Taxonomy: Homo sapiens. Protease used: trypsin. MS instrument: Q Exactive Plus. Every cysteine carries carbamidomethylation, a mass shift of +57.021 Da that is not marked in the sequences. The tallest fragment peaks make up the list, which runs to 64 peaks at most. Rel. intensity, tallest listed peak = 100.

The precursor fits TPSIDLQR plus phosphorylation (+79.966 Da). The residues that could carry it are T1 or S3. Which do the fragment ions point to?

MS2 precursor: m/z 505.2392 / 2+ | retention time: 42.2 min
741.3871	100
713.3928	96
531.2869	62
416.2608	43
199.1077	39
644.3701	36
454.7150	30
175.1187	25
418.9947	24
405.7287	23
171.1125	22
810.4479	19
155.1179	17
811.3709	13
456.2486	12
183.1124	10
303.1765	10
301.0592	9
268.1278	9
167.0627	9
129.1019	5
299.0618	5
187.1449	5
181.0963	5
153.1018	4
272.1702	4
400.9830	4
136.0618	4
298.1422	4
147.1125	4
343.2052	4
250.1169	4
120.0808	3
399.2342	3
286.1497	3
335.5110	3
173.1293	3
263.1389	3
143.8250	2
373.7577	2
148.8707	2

Fits S3, not T1: b2 at 199.1077, y7^2+ at 454.7150 and y6 at 811.3709. The site turns out to be S3: TPS[+79.9663]IDLQR.

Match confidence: 99%
Ion assignments:
ion	m/z
a2	171.11
y1	175.12
b2-H2O	181.10
b2	199.11
b3-H3PO4	268.13
y2-NH3	286.15
y2	303.18
y3-NH3	399.23
y7-H3PO4^2+	405.73
y3	416.26
y7^2+	454.72
precursor-H3PO4^2+	456.25
y4	531.29
y5	644.37
y6-H3PO4	713.39
y7-H3PO4	810.45
y6	811.37